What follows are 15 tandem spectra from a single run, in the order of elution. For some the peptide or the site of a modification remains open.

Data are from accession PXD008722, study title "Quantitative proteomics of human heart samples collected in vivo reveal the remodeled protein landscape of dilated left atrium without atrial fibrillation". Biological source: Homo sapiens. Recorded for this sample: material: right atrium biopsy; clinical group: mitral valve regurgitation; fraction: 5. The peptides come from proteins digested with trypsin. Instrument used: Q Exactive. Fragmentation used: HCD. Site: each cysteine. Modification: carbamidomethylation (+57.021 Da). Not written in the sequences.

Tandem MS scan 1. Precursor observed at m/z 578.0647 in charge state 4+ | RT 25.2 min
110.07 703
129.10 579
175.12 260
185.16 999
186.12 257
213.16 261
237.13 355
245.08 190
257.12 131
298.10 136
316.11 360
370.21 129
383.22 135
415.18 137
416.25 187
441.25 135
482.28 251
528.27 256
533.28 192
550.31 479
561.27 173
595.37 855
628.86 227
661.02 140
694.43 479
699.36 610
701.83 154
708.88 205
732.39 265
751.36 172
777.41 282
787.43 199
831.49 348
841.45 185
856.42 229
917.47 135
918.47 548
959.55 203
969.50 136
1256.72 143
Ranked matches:
1) IVDEAVKHCPTVQHVLVAHR as its M+1 isotope - near certain
Fragment annotation:
110.07 703 imm(H)
129.10 579 ?
175.12 260 y1+
185.16 999 a2+
186.12 257 ?
213.16 261 b2+
237.13 355 int HV
245.08 190 int DE
257.12 131 ?
298.10 136 int HC
316.11 360 int DEA
370.21 129 ?
383.22 135 y3+
415.18 137 int VDEA
416.25 187 y7++
441.25 135 ?
482.28 251 y4+
528.27 256 b5+
533.28 192 ?
550.31 479 ?
561.27 173 ?
595.37 855 y5+
628.86 227 y11++
661.02 140 y17+++
694.43 479 y6+
699.36 610 y18+++
701.83 154 ?
708.88 205 y12++
732.39 265 y19+++
751.36 172 ?
777.41 282 y13++
787.43 199 ?
831.49 348 y7+
841.45 185 y14++
856.42 229 ?
917.47 135 ?
918.47 548 ?
959.55 203 y8+
969.50 136 ?
1256.72 143 y11+

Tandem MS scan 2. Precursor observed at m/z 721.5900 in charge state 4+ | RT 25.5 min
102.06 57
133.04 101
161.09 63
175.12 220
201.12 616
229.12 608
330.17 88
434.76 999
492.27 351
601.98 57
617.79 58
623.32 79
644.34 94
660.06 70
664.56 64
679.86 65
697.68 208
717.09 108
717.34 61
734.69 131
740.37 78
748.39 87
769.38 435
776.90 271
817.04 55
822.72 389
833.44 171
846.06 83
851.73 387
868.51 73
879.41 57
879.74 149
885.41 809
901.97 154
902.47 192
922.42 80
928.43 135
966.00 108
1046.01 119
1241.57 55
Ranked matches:
1) VETSCSQCGAHLGHIFDDGPRPTGKR as its M+1 isotope - very likely
Fragment annotation:
102.06 57 imm(E)
133.04 101 imm(C(cam))
161.09 63 ?
175.12 220 y1+
201.12 616 a2+
229.12 608 b2+
330.17 88 b3+
434.76 999 y8++
492.27 351 y9++
601.98 57 ?
617.79 58 ?
623.32 79 y11++
644.34 94 y18+++
660.06 70 ?
664.56 64 ?
679.86 65 y12++
697.68 208 y19+++
717.09 108 precursor-NH3++++
717.34 61 precursor-NH3++++ M+1
734.69 131 ?
740.37 78 y20+++
748.39 87 y13++
769.38 435 y21+++
776.90 271 y14++
817.04 55 ?
822.72 389 y22+++
833.44 171 y15++
846.06 83 ?
851.73 387 y23+++
868.51 73 y8+
879.41 57 ?
879.74 149 ?
885.41 809 y24+++
901.97 154 y16++
902.47 192 y16++ M+1
922.42 80 ?
928.43 135 y25+++
966.00 108 y18++
1046.01 119 y19++
1241.57 55 ?

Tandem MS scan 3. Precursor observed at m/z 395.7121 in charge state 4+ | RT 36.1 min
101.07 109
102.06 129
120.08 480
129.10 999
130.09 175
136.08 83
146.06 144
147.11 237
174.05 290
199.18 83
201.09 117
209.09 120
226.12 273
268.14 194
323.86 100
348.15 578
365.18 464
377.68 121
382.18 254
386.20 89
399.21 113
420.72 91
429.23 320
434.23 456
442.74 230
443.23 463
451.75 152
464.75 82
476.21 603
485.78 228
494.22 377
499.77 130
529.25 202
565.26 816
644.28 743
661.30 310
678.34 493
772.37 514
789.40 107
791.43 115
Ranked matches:
1) QRNFDKILAEW[+31.9898]K - very likely
Fragment annotation:
101.07 109 a1+
102.06 129 imm(E)
120.08 480 imm(F)
129.10 999 y1-H2O+
130.09 175 y1-NH3+
136.08 83 ?
146.06 144 ?
147.11 237 y1+
174.05 290 ?
199.18 83 ?
201.09 117 int AE
209.09 120 ?
226.12 273 ?
268.14 194 b2-NH3+
323.86 100 ?
348.15 578 y2-NH3+
365.18 464 y2+
377.68 121 ?
382.18 254 b3-NH3+
386.20 89 b6-H2O++
399.21 113 b3+
420.72 91 ?
429.23 320 ?
434.23 456 ?
442.74 230 b7-H2O++
443.23 463 b7-NH3++
451.75 152 b7++
464.75 82 ?
476.21 603 y3-H2O+
485.78 228 ?
494.22 377 y3+
499.77 130 b8-NH3++
529.25 202 b4-NH3+
565.26 816 y4+
644.28 743 b5-NH3+
661.30 310 b5+
678.34 493 y5+
772.37 514 b6-NH3+
789.40 107 b6+
791.43 115 y6+

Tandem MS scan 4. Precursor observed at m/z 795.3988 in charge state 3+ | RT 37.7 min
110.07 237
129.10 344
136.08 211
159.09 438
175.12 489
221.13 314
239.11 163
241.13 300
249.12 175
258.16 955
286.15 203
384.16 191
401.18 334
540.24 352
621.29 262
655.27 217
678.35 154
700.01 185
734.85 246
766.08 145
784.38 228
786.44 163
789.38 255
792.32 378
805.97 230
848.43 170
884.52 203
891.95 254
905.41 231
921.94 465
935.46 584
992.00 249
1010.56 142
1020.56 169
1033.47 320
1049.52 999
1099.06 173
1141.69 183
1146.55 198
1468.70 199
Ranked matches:
1) WVDLSSKVGQHLQLHDSYDR as its M+1 isotope - near certain
Fragment annotation:
110.07 237 imm(H)
129.10 344 ?
136.08 211 imm(Y)
159.09 438 imm(W)
175.12 489 y1+
221.13 314 ?
239.11 163 ?
241.13 300 ?
249.12 175 ?
258.16 955 a2+
286.15 203 b2+
384.16 191 ?
401.18 334 b3+
540.24 352 y4+
621.29 262 ?
655.27 217 y5+
678.35 154 ?
700.01 185 y18+++
734.85 246 y12++
766.08 145 ?
784.38 228 y13++
786.44 163 ?
789.38 255 precursor-NH3+++
792.32 378 y6+
805.97 230 ?
848.43 170 y14++
884.52 203 ?
891.95 254 y15++
905.41 231 y7+
921.94 465 ?
935.46 584 y16++
992.00 249 y17++
1010.56 142 ?
1020.56 169 ?
1033.47 320 y8+
1049.52 999 y18++
1099.06 173 y19++
1141.69 183 ?
1146.55 198 y9+
1468.70 199 y12+

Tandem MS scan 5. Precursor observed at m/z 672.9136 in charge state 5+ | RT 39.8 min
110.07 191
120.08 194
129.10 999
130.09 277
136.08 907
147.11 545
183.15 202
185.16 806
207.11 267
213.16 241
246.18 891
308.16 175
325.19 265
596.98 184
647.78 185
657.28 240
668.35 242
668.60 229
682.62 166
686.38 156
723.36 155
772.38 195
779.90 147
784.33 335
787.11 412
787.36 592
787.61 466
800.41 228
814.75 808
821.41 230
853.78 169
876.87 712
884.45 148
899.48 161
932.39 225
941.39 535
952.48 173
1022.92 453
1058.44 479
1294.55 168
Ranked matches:
1) NPITGFGKGSSVVAYEGQSWHDYCFHCKK as its M+1 isotope - very likely
Fragment annotation:
110.07 191 imm(H)
120.08 194 imm(F)
129.10 999 y1-H2O+
130.09 277 y1-NH3+
136.08 907 imm(Y)
147.11 545 y1+
183.15 202 ?
185.16 806 ?
207.11 267 ?
213.16 241 ?
246.18 891 ?
308.16 175 b3-NH3+
325.19 265 b3+
596.98 184 ?
647.78 185 y9++
657.28 240 ?
668.35 242 ?
668.60 229 ?
682.62 166 ?
686.38 156 ?
723.36 155 ?
772.38 195 ?
779.90 147 ?
784.33 335 y11++
787.11 412 ?
787.36 592 ?
787.61 466 ?
800.41 228 ?
814.75 808 ?
821.41 230 ?
853.78 169 ?
876.87 712 y13++
884.45 148 ?
899.48 161 ?
932.39 225 y14-H2O++
941.39 535 y14++
952.48 173 ?
1022.92 453 y15++
1058.44 479 y16++
1294.55 168 y9+

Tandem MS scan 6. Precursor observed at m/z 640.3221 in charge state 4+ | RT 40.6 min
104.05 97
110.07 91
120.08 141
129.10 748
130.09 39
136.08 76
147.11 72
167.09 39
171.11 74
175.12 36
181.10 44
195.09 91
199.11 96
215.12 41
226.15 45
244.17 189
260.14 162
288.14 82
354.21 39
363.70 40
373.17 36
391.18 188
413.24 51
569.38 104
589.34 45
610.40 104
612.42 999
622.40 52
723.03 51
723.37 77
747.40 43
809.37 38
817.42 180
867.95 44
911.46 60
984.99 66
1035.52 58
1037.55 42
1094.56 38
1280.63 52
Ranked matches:
1) MKMPTFSTPGAKGEGPDVHMTLPK as its M+1 isotope - near certain
Fragment annotation:
104.05 97 imm(M)
110.07 91 imm(H)
120.08 141 imm(F)
129.10 748 y1-H2O+
130.09 39 y1-NH3+
136.08 76 ?
147.11 72 y1+
167.09 39 ?
171.11 74 ?
175.12 36 ?
181.10 44 ?
195.09 91 ?
199.11 96 ?
215.12 41 ?
226.15 45 y2-H2O+
244.17 189 y2+
260.14 162 b2+
288.14 82 ?
354.21 39 int PGAK
363.70 40 y6++
373.17 36 b3-H2O+
391.18 188 b3+
413.24 51 y7++
569.38 104 ?
589.34 45 y5+
610.40 104 ?
612.42 999 ?
622.40 52 ?
723.03 51 y21+++
723.37 77 y21+++ M+1
747.40 43 ?
809.37 38 ?
817.42 180 y16++
867.95 44 y17++
911.46 60 y18++
984.99 66 y19++
1035.52 58 y20++
1037.55 42 y9+
1094.56 38 y10+
1280.63 52 y12+

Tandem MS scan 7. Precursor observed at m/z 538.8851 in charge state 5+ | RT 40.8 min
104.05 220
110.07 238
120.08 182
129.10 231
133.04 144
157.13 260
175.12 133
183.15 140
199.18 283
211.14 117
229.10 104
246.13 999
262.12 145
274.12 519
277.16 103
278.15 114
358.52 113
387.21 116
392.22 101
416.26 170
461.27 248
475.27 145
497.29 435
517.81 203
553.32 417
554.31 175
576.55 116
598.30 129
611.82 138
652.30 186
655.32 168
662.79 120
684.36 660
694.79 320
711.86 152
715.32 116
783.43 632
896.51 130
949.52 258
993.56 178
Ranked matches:
1) CIIPNERKAPGVMDNPLVMHQLR as its M+2 isotope - near certain
Fragment annotation:
104.05 220 imm(M)
110.07 238 imm(H)
120.08 182 ?
129.10 231 ?
133.04 144 a1+
157.13 260 ?
175.12 133 y1+
183.15 140 int IP-CO
199.18 283 ?
211.14 117 int IP
229.10 104 ?
246.13 999 a2+
262.12 145 ?
274.12 519 b2+
277.16 103 y4++
278.15 114 ?
358.52 113 ?
387.21 116 b3+
392.22 101 y6++
416.26 170 y3+
461.27 248 ?
475.27 145 ?
497.29 435 y8++
517.81 203 ?
553.32 417 y4+
554.31 175 y9++
576.55 116 ?
598.30 129 b5+
611.82 138 y10++
652.30 186 ?
655.32 168 ?
662.79 120 ?
684.36 660 y5+
694.79 320 ?
711.86 152 ?
715.32 116 ?
783.43 632 y6+
896.51 130 y7+
949.52 258 ?
993.56 178 y8+

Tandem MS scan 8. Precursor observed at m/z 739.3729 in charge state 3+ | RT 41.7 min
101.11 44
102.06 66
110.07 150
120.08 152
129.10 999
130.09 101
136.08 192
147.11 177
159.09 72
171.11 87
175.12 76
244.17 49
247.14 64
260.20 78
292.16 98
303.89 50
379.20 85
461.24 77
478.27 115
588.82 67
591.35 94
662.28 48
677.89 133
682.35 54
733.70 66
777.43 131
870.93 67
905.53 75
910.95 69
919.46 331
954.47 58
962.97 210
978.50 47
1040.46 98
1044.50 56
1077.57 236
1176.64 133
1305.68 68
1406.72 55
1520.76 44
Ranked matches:
1) KYSPGYNTEVGDKWIW[+31.9898]LK - very likely
Fragment annotation:
101.11 44 a1+
102.06 66 imm(E)
110.07 150 ?
120.08 152 ?
129.10 999 y1-H2O+
130.09 101 y1-NH3+
136.08 192 imm(Y)
147.11 177 y1+
159.09 72 imm(W)
171.11 87 ?
175.12 76 ?
244.17 49 ?
247.14 64 ?
260.20 78 y2+
292.16 98 b2+
303.89 50 ?
379.20 85 b3+
461.24 77 y3-NH3+
478.27 115 y3+
588.82 67 y9++
591.35 94 y4+
662.28 48 int PGYNTE
677.89 133 ?
682.35 54 ?
733.70 66 precursor-NH3+++
777.43 131 y5+
870.93 67 y14++
905.53 75 ?
910.95 69 y15-NH3++
919.46 331 y15++
954.47 58 y16-NH3++
962.97 210 y16++
978.50 47 ?
1040.46 98 b9+
1044.50 56 y17++
1077.57 236 y8+
1176.64 133 y9+
1305.68 68 y10+
1406.72 55 y11+
1520.76 44 y12+

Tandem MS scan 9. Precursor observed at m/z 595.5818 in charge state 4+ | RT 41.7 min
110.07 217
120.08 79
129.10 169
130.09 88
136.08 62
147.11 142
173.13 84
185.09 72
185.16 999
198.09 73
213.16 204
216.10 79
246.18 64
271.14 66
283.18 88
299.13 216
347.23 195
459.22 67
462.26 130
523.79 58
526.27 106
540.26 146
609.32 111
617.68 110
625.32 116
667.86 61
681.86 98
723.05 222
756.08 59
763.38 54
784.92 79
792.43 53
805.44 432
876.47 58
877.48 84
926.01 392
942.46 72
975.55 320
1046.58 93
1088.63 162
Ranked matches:
1) LVGGTTPGKGGQTHLGLPVFN[+0.9840]TVK - near certain
Fragment annotation:
110.07 217 imm(H)
120.08 79 imm(F)
129.10 169 y1-H2O+
130.09 88 y1-NH3+
136.08 62 ?
147.11 142 y1+
173.13 84 ?
185.09 72 ?
185.16 999 a2+
198.09 73 int GGT-H2O
213.16 204 b2+
216.10 79 int GGT
246.18 64 y2+
271.14 66 ?
283.18 88 int PGK
299.13 216 ?
347.23 195 y3+
459.22 67 int PVFN[+0.9840]
462.26 130 y4+
523.79 58 ?
526.27 106 ?
540.26 146 ?
609.32 111 y5+
617.68 110 y18+++
625.32 116 ?
667.86 61 ?
681.86 98 ?
723.05 222 y22+++
756.08 59 y23+++
763.38 54 ?
784.92 79 y15++
792.43 53 ?
805.44 432 y7+
876.47 58 ?
877.48 84 y17++
926.01 392 y18++
942.46 72 ?
975.55 320 y9+
1046.58 93 ?
1088.63 162 y10+

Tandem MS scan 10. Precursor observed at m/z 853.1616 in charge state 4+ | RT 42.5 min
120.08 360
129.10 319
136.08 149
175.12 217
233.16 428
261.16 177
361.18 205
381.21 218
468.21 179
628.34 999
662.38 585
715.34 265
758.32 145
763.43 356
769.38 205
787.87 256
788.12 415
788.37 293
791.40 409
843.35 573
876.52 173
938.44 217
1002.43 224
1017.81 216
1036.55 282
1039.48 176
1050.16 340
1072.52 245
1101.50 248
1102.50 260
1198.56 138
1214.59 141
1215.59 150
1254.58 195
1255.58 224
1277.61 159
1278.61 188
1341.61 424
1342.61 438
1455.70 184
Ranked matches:
1) LFPPSADYPDLRKHNNCM[+15.9949]AECLTPAIYAK as its M+1 isotope - likely
Fragment annotation:
120.08 360 imm(F)
129.10 319 y1-H2O+
136.08 149 imm(Y)
175.12 217 ?
233.16 428 a2+
261.16 177 b2+
361.18 205 ?
381.21 218 y3+
468.21 179 int PPSAD
628.34 999 ?
662.38 585 y6+
715.34 265 ?
758.32 145 ?
763.43 356 y7+
769.38 205 y19+++
787.87 256 y27++++
788.12 415 y27++++ M+1
788.37 293 y27++++ M+2
791.40 409 ?
843.35 573 ?
876.52 173 y8+
938.44 217 ?
1002.43 224 ?
1017.81 216 y26+++
1036.55 282 y9+
1039.48 176 ?
1050.16 340 y27+++
1072.52 245 ?
1101.50 248 ?
1102.50 260 ?
1198.56 138 ?
1214.59 141 ?
1215.59 150 ?
1254.58 195 ?
1255.58 224 ?
1277.61 159 ?
1278.61 188 ?
1341.61 424 ?
1342.61 438 ?
1455.70 184 ?

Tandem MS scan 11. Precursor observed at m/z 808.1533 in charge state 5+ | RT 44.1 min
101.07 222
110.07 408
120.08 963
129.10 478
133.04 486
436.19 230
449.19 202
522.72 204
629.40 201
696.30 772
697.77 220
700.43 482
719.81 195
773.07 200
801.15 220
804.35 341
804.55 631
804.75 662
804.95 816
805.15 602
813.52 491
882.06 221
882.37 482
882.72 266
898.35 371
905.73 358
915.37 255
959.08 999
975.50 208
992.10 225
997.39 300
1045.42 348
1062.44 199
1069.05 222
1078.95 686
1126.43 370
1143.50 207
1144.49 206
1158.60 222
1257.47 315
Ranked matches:
1) QTWHTTCFVCAACKKPFGNSLFHMEDGEPYCEK as its M+1 isotope - very likely
Fragment annotation:
101.07 222 a1+
110.07 408 imm(H)
120.08 963 imm(F)
129.10 478 y1-H2O+
133.04 486 imm(C(cam))
436.19 230 y3+
449.19 202 b7-H2O++
522.72 204 b8-H2O++
629.40 201 ?
696.30 772 y5+
697.77 220 y11++
700.43 482 ?
719.81 195 ?
773.07 200 ?
801.15 220 ?
804.35 341 precursor-H2O^5
804.55 631 precursor-NH3^5
804.75 662 precursor-NH3^5 M+1
804.95 816 precursor-NH3^5 M+2
805.15 602 precursor-NH3^5 M+3
813.52 491 ?
882.06 221 y22+++
882.37 482 y7+
882.72 266 ?
898.35 371 b7-NH3+
905.73 358 y23+++
915.37 255 b7+
959.08 999 y24+++
975.50 208 ?
992.10 225 y25+++
997.39 300 y8+
1045.42 348 b8-NH3+
1062.44 199 b8+
1069.05 222 ?
1078.95 686 y18++
1126.43 370 y9+
1143.50 207 b9-H2O+
1144.49 206 b9-NH3+
1158.60 222 ?
1257.47 315 y10+

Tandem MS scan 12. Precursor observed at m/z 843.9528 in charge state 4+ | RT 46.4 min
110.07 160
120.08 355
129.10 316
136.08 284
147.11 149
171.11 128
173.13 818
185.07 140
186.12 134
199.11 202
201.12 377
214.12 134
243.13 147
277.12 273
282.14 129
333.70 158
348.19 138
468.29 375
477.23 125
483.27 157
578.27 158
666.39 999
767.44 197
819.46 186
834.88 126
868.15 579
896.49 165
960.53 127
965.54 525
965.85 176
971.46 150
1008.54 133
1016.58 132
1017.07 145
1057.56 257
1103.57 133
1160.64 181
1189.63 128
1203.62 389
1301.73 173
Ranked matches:
1) SIFEYEPGKSSILQHERPPPLPTTPTPVPR as its M+2 isotope - very likely
Fragment annotation:
110.07 160 imm(H)
120.08 355 imm(F)
129.10 316 ?
136.08 284 imm(Y)
147.11 149 ?
171.11 128 int PT-CO
173.13 818 a2+
185.07 140 ?
186.12 134 y3++
199.11 202 int PT
201.12 377 b2+
214.12 134 ?
243.13 147 ?
277.12 273 int FE
282.14 129 ?
333.70 158 y6++
348.19 138 b3+
468.29 375 y4+
477.23 125 b4+
483.27 157 y9++
578.27 158 ?
666.39 999 y6+
767.44 197 y7+
819.46 186 y15-NH3++
834.88 126 ?
868.15 579 y24+++
896.49 165 y16++
960.53 127 y17++
965.54 525 y9+
965.85 176 ?
971.46 150 ?
1008.54 133 y27+++
1016.58 132 ?
1017.07 145 y18++
1057.56 257 y28+++
1103.57 133 ?
1160.64 181 y21++
1189.63 128 ?
1203.62 389 b21++
1301.73 173 y24++

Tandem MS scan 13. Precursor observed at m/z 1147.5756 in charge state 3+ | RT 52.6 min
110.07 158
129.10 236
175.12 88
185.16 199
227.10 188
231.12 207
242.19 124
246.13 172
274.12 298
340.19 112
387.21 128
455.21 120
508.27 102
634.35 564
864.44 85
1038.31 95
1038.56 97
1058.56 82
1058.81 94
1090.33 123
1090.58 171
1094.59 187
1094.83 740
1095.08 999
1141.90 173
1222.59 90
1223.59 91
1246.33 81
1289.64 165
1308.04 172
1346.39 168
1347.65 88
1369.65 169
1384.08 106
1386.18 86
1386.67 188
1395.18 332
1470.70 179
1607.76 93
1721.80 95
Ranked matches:
1) CIIKHPN[+0.9840]GTQETILLNHTFNETQIEWFR - likely
Fragment annotation:
110.07 158 imm(H)
129.10 236 ?
175.12 88 y1+
185.16 199 ?
227.10 188 ?
231.12 207 ?
242.19 124 ?
246.13 172 a2+
274.12 298 b2+
340.19 112 ?
387.21 128 b3+
455.21 120 ?
508.27 102 y3+
634.35 564 b5-H2O+
864.44 85 b7+
1038.31 95 ?
1038.56 97 ?
1058.56 82 ?
1058.81 94 ?
1090.33 123 ?
1090.58 171 ?
1094.59 187 ?
1094.83 740 ?
1095.08 999 ?
1141.90 173 precursor-NH3+++
1222.59 90 y9+
1223.59 91 y9+ M+1
1246.33 81 ?
1289.64 165 ?
1308.04 172 ?
1346.39 168 ?
1347.65 88 ?
1369.65 169 y10+
1384.08 106 ?
1386.18 86 y23-H2O++
1386.67 188 y23-NH3++
1395.18 332 y23++
1470.70 179 y11+
1607.76 93 y12+
1721.80 95 y13+

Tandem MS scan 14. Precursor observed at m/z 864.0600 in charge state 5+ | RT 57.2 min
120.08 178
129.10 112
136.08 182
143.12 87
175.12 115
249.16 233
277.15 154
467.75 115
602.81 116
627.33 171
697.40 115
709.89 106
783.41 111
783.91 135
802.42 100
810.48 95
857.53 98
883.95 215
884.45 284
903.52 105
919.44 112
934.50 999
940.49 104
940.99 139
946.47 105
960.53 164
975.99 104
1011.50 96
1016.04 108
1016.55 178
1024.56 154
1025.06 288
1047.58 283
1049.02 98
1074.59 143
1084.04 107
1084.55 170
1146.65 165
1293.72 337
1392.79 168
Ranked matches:
1) YLPGHKLPENVVAM[+15.9949]SNLSEAVQDADLLVFVIPHQFIHR as its M+3 isotope - likely
2) YLP[+15.9949]GHKLPENVVAMSNLSEAVQDADLLVFVIPHQFIHR as its M+3 isotope - long shot
Fragment annotation under the best match:
120.08 178 imm(F)
129.10 112 ?
136.08 182 imm(Y)
143.12 87 ?
175.12 115 y1+
249.16 233 a2+
277.15 154 b2+
467.75 115 y7++
602.81 116 ?
627.33 171 b17+++
697.40 115 ?
709.89 106 b13++
783.41 111 b14++
783.91 135 b14++ M+1
802.42 100 ?
810.48 95 ?
857.53 98 ?
883.95 215 b16++
884.45 284 b16++ M+1
903.52 105 ?
919.44 112 ?
934.50 999 y7+
940.49 104 b17++
940.99 139 b17++ M+1
946.47 105 ?
960.53 164 y16++
975.99 104 ?
1011.50 96 ?
1016.04 108 y17-NH3++
1016.55 178 y17-NH3++ M+1
1024.56 154 y17++
1025.06 288 y17++ M+1
1047.58 283 y8+
1049.02 98 ?
1074.59 143 ?
1084.04 107 b20++
1084.55 170 b20++ M+1
1146.65 165 y9+
1293.72 337 y10+
1392.79 168 y11+

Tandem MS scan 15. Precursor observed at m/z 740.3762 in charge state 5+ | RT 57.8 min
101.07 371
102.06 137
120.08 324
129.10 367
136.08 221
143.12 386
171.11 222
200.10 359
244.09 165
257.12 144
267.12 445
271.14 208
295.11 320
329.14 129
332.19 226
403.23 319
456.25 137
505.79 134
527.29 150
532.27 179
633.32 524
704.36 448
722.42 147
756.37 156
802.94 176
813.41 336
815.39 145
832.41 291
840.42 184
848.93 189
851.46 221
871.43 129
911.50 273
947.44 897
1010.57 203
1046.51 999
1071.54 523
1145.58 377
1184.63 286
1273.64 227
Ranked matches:
1) GLQDLKQQVEGTAQEAVSAAGAAAQQVVDQATEAGQK as its M+2 isotope - very likely
Fragment annotation:
101.07 371 imm(Q)
102.06 137 imm(E)
120.08 324 ?
129.10 367 y1-H2O+
136.08 221 ?
143.12 386 a2+
171.11 222 b2+
200.10 359 int AQ
244.09 165 int QD
257.12 144 int QQ
267.12 445 ?
271.14 208 int AAQ
295.11 320 ?
329.14 129 int AQE
332.19 226 y3+
403.23 319 y4+
456.25 137 b8++
505.79 134 b9++
527.29 150 b5+
532.27 179 y5+
633.32 524 y6+
704.36 448 y7+
722.42 147 ?
756.37 156 ?
802.94 176 ?
813.41 336 b15++
815.39 145 y8-NH3+
832.41 291 y8+
840.42 184 b16-NH3++
848.93 189 b16++
851.46 221 ?
871.43 129 ?
911.50 273 b8+
947.44 897 y9+
1010.57 203 b9+
1046.51 999 y10+
1071.54 523 ?
1145.58 377 y11+
1184.63 286 ?
1273.64 227 y12+